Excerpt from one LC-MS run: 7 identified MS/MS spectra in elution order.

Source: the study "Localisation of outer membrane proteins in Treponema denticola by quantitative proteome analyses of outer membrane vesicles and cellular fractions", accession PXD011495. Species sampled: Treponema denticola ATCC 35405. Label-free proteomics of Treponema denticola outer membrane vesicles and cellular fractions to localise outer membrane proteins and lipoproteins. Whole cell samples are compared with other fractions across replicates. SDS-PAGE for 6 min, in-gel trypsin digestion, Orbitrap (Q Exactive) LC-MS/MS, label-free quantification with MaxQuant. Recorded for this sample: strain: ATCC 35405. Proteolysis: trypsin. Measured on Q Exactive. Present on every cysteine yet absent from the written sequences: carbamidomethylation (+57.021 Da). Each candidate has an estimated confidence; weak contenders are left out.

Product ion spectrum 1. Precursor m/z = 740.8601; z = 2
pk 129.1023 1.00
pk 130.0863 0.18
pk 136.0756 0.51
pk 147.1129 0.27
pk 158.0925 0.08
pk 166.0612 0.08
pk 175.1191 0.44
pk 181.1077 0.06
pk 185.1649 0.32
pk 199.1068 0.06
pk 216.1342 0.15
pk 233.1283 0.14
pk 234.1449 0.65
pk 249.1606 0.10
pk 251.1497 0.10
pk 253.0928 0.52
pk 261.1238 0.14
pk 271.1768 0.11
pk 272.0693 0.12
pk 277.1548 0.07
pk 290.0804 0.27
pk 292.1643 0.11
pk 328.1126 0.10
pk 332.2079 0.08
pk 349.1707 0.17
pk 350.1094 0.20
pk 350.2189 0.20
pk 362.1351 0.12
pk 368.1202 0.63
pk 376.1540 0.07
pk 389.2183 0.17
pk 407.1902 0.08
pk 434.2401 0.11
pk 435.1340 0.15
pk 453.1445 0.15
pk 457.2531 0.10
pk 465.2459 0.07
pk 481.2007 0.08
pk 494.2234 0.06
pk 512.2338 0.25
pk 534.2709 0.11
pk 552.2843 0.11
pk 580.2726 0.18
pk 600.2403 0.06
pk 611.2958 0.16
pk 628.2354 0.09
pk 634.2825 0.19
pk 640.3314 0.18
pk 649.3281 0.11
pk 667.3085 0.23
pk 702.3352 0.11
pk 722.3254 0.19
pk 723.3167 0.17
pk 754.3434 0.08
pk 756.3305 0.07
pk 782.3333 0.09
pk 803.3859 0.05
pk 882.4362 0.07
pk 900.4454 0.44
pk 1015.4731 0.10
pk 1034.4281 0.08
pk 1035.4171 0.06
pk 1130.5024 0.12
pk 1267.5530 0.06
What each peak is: 147.11 -> y1, 234.14 -> y2, 349.17 -> y3, 512.23 -> y4, 640.33 -> y5, 803.39 -> y6, 900.45 -> y7, 1015.47 -> y8, 1130.50 -> y9, 1267.55 -> y10, 634.28 -> y10²⁺, 350.22 -> b3, 465.25 -> b4, 580.27 -> b5, 667.31 -> b11²⁺, 129.10 -> y1-H2O, 130.09 -> y1-NH3, 216.13 -> y2-H2O, 494.22 -> y4-H2O, 882.44 -> y7-H2O, 332.21 -> b3-H2O, 185.16 -> a2, 328.11 -> DDP internal, 368.12 -> HDD internal, 389.22 -> PYK internal, 407.19 -> KYD internal, 481.20 -> IHDD internal, 552.28 -> PYKY internal, 754.34 -> PYKYDS internal, 136.08 -> immonium Y
Assignment: VIHDDPYKYDSK selected as M+1 - secure, 99%
Theoretical neutral mass: 1478.7042 Da; Observed mass: 1479.706 Da (M+1 peak)

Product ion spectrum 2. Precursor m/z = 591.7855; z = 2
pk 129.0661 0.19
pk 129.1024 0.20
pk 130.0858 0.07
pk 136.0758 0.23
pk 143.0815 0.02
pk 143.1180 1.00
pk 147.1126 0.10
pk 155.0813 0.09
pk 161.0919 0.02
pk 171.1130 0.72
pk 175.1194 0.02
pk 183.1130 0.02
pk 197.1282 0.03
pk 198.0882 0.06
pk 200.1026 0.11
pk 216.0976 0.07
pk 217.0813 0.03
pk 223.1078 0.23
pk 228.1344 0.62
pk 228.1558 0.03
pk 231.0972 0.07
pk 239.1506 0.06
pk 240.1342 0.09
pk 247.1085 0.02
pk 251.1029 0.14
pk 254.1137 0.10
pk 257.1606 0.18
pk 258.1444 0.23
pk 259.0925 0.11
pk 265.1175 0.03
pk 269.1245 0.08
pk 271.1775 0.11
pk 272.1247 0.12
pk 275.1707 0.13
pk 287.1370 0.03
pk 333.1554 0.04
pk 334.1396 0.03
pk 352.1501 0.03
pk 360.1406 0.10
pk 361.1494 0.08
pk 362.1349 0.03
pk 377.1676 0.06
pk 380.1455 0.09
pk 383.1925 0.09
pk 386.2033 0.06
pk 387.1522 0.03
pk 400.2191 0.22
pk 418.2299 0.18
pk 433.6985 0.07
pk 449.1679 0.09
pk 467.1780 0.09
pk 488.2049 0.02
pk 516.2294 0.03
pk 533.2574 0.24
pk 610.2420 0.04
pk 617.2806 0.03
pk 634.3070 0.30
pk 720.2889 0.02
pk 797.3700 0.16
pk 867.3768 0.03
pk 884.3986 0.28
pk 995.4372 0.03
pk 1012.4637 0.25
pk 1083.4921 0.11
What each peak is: 147.11 -> y1, 275.17 -> y2, 418.23 -> y3, 533.26 -> y4, 634.31 -> y5, 797.37 -> y6, 884.40 -> y7, 1012.46 -> y9, 1083.49 -> y10, 171.11 -> b2, 228.13 -> b3, 386.20 -> b5, 129.10 -> y1-H2O, 130.09 -> y1-NH3, 257.16 -> y2-H2O, 258.14 -> y2-NH3, 400.22 -> y3-H2O, 516.23 -> y4-NH3, 617.28 -> y5-NH3, 867.38 -> y7-NH3, 433.70 -> y7-H2O²⁺, 995.44 -> y9-NH3, 143.12 -> a2, 129.07 -> AG internal, 198.09 -> GAS-H2O internal, 200.10 -> AGA internal, 216.10 -> GAS internal, 217.08 -> TD internal, 223.11 -> SY-CO internal, 231.10 -> DE[Methyl]-CO internal, 247.11 -> YT-H2O internal, 251.10 -> SY internal, 254.11 -> E[Methyl]Q-H2O internal, 259.09 -> DE[Methyl] internal, 265.12 -> YT internal, 272.12 -> E[Methyl]Q internal, 287.14 -> AGAS internal, 334.14 -> SYT-H2O internal, 352.15 -> SYT internal, 360.14 -> TDE[Methyl] internal, 362.13 -> YTD-H2O internal, 380.15 -> YTD internal, 387.15 -> DE[Methyl]Q internal, 467.18 -> SYTD internal, 136.08 -> immonium Y
Assignment: VAGASYTDE[Methyl]QK - probable, 90%
Theoretical neutral mass: 1181.5564 Da; Observed mass: 1181.556 Da

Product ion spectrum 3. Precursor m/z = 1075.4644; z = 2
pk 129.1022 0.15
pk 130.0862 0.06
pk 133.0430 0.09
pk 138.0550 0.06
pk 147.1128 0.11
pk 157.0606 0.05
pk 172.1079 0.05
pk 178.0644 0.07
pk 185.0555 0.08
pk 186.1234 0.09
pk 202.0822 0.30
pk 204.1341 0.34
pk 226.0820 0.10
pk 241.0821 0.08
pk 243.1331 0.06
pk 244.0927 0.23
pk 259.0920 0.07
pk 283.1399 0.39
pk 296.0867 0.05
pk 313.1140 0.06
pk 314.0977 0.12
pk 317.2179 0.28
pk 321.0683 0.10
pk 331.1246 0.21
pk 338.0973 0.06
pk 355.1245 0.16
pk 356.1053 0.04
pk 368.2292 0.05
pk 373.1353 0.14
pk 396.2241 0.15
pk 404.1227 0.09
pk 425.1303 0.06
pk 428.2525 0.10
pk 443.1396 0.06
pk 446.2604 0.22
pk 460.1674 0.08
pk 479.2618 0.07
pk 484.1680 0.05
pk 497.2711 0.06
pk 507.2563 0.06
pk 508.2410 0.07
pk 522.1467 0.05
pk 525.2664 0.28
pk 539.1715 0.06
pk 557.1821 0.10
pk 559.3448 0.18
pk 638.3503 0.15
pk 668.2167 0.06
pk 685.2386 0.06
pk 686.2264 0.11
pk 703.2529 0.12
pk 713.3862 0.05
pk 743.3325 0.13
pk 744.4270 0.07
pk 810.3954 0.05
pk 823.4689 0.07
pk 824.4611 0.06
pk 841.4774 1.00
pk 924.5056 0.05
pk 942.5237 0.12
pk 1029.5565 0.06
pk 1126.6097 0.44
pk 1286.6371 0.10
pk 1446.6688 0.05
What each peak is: 147.11 -> y1, 204.13 -> y2, 317.22 -> y3, 446.26 -> y4, 559.34 -> y5, 744.43 -> y7, 841.48 -> y8, 942.52 -> y9, 1029.56 -> y10, 1126.61 -> y11, 1286.64 -> y12, 1446.67 -> y13, 202.08 -> b2, 331.12 -> b3, 460.17 -> b4, 703.25 -> b6, 129.10 -> y1-H2O, 130.09 -> y1-NH3, 186.12 -> y2-H2O, 428.25 -> y4-H2O, 823.47 -> y8-H2O, 924.51 -> y9-H2O, 185.06 -> b2-NH3, 313.11 -> b3-H2O, 314.10 -> b3-NH3, 443.14 -> b4-NH3, 557.18 -> b5-NH3, 685.24 -> b6-H2O, 686.23 -> b6-NH3, 226.08 -> NE-H2O internal, 241.08 -> EE-H2O internal, 243.13 -> LE internal, 244.09 -> NE internal, 259.09 -> EE internal, 283.14 -> PGQ internal, 321.07 -> CC internal, 355.12 -> NEE-H2O internal, 373.14 -> NEE internal, 396.22 -> PGQL internal, 404.12 -> NEC internal, 525.27 -> PGQLE internal, 638.35 -> PGQLEL internal, 133.04 -> immonium C(cam)
Assignment: SNEENECCPSTPGQLELGK selected as M+1 - secure, 99%
Theoretical neutral mass: 2147.9099 Da; Observed mass: 2148.914 Da (M+1 peak)

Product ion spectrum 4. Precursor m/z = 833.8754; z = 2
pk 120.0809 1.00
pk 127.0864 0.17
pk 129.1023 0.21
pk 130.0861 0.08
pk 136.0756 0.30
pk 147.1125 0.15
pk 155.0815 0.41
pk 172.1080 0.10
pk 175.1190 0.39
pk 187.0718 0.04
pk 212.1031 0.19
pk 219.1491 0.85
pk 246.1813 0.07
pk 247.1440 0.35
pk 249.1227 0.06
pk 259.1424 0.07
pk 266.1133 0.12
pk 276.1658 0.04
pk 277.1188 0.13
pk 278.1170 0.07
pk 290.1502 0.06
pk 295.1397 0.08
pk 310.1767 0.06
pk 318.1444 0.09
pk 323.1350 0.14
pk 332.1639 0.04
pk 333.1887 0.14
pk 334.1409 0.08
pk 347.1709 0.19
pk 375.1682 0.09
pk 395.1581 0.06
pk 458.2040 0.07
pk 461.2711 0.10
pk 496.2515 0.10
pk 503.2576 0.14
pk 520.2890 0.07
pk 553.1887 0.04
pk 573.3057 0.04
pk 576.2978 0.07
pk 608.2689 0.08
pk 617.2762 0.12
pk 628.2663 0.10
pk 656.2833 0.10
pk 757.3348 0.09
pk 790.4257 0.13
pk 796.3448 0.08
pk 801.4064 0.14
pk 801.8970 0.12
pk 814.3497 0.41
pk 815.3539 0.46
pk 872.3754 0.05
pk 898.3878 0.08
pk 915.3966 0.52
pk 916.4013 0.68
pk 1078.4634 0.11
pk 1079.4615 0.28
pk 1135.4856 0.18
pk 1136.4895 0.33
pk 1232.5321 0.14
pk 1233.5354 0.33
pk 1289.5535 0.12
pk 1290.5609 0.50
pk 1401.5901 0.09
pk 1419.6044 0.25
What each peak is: 175.12 -> y1, 276.17 -> y2, 333.19 -> y3, 496.25 -> y4, 656.28 -> y5, 757.33 -> y6, 814.35 -> y7, 915.40 -> y8, 458.20 -> y8²⁺, 1078.46 -> y9, 1135.49 -> y10, 1232.53 -> y11, 1289.55 -> y12, 247.14 -> b2, 259.14 -> y2-NH3, 796.34 -> y7-H2O, 1401.59 -> y13-NH3, 219.15 -> a2, 127.09 -> GP-CO internal, 155.08 -> GP internal, 187.07 -> EG internal, 212.10 -> GPG internal, 249.12 -> FE-CO internal, 277.12 -> FE internal, 318.14 -> PGY internal, 334.14 -> FEG internal, 375.17 -> GPGY internal, 120.08 -> immonium F, 136.08 -> immonium Y, 815.35 -> y7 13C, 916.40 -> y8 13C, 1079.46 -> y9 13C, 1136.49 -> y10 13C, 1233.54 -> y11 13C, 1290.56 -> y12 13C
Assignment: VFEGPGYTGTCYGTR selected as M+2 - secure, 99%
Theoretical neutral mass: 1663.7301 Da; Observed mass: 1665.736 Da (M+2 peak)

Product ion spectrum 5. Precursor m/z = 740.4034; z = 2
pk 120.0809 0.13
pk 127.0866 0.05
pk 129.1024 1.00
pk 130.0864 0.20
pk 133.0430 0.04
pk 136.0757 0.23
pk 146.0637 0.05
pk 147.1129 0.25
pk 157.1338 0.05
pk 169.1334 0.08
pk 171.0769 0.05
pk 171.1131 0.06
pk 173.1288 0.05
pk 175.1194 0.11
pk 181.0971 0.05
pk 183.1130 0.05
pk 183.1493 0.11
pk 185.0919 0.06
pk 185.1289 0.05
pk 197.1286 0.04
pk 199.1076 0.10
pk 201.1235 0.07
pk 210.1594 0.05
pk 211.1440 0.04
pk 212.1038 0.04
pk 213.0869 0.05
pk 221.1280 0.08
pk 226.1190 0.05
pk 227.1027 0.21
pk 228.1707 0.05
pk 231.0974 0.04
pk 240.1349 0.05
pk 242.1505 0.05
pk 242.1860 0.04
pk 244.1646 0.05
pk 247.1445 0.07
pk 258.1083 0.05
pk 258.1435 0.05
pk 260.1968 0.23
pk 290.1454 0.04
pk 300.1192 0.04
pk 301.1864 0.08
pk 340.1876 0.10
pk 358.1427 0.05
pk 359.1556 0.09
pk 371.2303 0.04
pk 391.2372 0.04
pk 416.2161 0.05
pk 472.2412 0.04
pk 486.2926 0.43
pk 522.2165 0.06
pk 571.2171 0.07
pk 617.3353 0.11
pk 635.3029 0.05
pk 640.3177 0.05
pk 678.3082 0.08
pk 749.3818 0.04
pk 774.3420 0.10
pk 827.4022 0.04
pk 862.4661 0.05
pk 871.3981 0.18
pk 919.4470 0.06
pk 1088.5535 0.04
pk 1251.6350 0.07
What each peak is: 147.11 -> y1, 260.20 -> y2, 486.29 -> y4, 617.34 -> y5, 1251.64 -> y10, 228.17 -> b2, 391.24 -> b3, 749.38 -> b6, 862.47 -> b7, 129.10 -> y1-H2O, 130.09 -> y1-NH3, 242.19 -> y2-H2O, 371.23 -> y3-H2O, 210.16 -> b2-H2O, 211.14 -> b2-NH3, 340.19 -> PEL internal, 358.14 -> MPE internal, 359.16 -> TEQ internal, 472.24 -> TEQI internal, 522.22 -> YTEQ internal, 136.08 -> immonium Y
Assignment: KVYTEQIMPELK selected as M+1 - secure, 99%
Theoretical neutral mass: 1477.7851 Da; Observed mass: 1478.792 Da (M+1 peak)

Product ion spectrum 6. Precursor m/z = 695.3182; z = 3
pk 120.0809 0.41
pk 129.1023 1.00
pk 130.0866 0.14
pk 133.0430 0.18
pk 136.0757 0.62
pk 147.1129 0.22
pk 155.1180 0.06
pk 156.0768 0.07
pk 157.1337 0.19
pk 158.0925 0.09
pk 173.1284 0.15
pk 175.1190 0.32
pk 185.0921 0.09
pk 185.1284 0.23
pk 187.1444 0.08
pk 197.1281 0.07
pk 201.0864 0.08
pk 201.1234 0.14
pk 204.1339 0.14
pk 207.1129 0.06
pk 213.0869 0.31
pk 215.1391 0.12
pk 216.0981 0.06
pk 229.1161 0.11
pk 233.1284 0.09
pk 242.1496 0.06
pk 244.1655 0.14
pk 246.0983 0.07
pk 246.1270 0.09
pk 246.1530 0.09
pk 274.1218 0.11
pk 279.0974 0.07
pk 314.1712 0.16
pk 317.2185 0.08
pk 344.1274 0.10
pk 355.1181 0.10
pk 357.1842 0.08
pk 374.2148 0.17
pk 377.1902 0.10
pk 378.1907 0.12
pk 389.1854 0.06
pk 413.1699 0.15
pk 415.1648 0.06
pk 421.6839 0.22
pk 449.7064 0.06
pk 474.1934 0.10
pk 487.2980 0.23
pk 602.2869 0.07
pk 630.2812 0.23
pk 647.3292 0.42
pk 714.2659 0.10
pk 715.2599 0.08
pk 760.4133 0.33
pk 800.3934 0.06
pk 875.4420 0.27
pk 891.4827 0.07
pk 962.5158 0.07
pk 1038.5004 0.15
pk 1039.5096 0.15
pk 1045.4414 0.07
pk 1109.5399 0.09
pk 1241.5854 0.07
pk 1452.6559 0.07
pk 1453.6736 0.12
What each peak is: 175.12 -> y1, 246.15 -> y2, 374.21 -> y3, 487.30 -> y4, 647.33 -> y5, 760.41 -> y6, 875.44 -> y7, 1038.50 -> y8, 1109.54 -> y9, 1452.66 -> y12, 630.28 -> b5, 421.68 -> b7²⁺, 158.09 -> y1-NH3, 357.18 -> y3-NH3, 413.17 -> b7-NH3²⁺, 602.29 -> a5, 344.13 -> PDM internal, 355.12 -> GCH internal, 415.16 -> PDMA internal, 120.08 -> immonium F, 133.04 -> immonium C(cam), 136.08 -> immonium Y, 1039.51 -> y8 13C
Assignment: KFGCHPDMAYDLCIQAR selected as M+2 - secure, 99%
Theoretical neutral mass: 2080.9281 Da; Observed mass: 2082.933 Da (M+2 peak)

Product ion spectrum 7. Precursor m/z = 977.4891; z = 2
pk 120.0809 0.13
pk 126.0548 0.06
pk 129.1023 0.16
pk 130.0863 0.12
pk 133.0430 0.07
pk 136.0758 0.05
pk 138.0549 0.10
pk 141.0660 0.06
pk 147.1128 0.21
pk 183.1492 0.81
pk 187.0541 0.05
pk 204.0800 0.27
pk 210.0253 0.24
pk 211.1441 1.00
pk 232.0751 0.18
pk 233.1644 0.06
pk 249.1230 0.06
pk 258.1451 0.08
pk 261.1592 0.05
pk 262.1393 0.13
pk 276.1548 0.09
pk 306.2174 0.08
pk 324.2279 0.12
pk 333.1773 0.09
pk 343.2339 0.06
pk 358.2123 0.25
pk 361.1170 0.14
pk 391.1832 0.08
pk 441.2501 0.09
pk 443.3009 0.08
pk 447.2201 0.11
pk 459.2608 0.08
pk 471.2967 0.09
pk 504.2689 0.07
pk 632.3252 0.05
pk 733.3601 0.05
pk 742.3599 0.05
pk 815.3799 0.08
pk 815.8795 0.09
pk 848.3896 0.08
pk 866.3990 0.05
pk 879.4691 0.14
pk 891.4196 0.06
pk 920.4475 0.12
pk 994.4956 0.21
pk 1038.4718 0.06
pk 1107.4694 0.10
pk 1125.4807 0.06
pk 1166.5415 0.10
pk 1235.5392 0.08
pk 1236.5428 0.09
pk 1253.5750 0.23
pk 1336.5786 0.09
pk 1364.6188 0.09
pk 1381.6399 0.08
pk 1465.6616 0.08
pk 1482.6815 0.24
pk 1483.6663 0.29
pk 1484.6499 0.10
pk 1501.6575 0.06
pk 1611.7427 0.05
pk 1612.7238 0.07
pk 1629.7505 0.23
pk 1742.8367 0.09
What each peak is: 147.11 -> y1, 262.14 -> y2, 333.18 -> y3, 447.22 -> y4, 879.47 -> y7, 994.50 -> y8, 1166.54 -> y10, 1253.58 -> y11, 1381.64 -> y12, 1482.68 -> y13, 1629.75 -> y14, 815.38 -> y14²⁺, 1742.84 -> y15, 920.45 -> y16²⁺, 211.14 -> b2, 324.23 -> b3, 471.30 -> b4, 129.10 -> y1-H2O, 130.09 -> y1-NH3, 1236.54 -> y11-NH3, 1364.62 -> y12-NH3, 1465.66 -> y13-NH3, 1611.74 -> y14-H2O, 1612.72 -> y14-NH3, 306.22 -> b3-H2O, 183.15 -> a2, 443.30 -> a4, 233.16 -> IF-CO internal, 249.12 -> FT internal, 261.16 -> IF internal, 358.21 -> PIF internal, 459.26 -> PIFT internal, 120.08 -> immonium F, 136.08 -> immonium Y, 815.88 -> y14²⁺ 13C
Assignment: IPIFTQSGDDRYLNADK selected as M+1 - secure, 99%
Theoretical neutral mass: 1951.9640 Da; Observed mass: 1952.964 Da (M+1 peak)